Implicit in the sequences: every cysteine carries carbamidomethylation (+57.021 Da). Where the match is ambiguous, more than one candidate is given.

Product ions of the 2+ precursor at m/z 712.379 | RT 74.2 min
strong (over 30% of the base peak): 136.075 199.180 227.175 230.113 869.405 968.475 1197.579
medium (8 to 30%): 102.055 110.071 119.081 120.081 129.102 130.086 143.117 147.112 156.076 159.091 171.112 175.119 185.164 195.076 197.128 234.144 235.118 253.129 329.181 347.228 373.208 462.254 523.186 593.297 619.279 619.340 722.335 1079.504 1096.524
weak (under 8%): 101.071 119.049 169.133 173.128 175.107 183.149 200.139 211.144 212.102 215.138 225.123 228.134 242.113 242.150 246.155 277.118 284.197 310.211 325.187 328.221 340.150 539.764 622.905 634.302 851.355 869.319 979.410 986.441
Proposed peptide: IITQVFEMDISK - very strong
Theoretical neutral mass: 1422.7429 Da; Matched intensity: 64%; Backbone bonds with an ion: 10 of 11; Source protein: TBC1 domain family member 4 (Tbc1d4, Q8BYJ6); Protein's organism: Mus musculus; Observed mass: 1422.743 Da
Assigned peaks: 199.180 a2, 227.175 b2, 230.113 internal TQ, 869.405 y7, 968.475 y8, 1197.579 y10, 329.181 internal TQV, 593.297 y5, 722.335 y6, 234.144 y2, 120.081 imm. F, 1079.504 y9-NH3, 102.055 imm. E, 129.102 y1-H2O, 197.128 internal IT-H2O, 462.254 y4, 130.086 y1-NH3, 347.228 y3, 1096.524 y9, 147.112 y1, 523.186 internal FEMD, 310.211 b3-H2O, 215.138 internal IT, 101.071 imm. Q, 200.139 internal QV-CO, 228.134 internal QV, 328.221 b3, 277.118 internal FE, 212.102 internal TQ-H2O, 539.764 y9-H2O^2+

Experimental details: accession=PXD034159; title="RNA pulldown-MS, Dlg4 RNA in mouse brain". Biological source: Mus musculus. Conditions of this sample: material: brain lysate; extract: RNA pulldown eluate (biotin elution). Protease: trypsin. MS used: Q Exactive HF.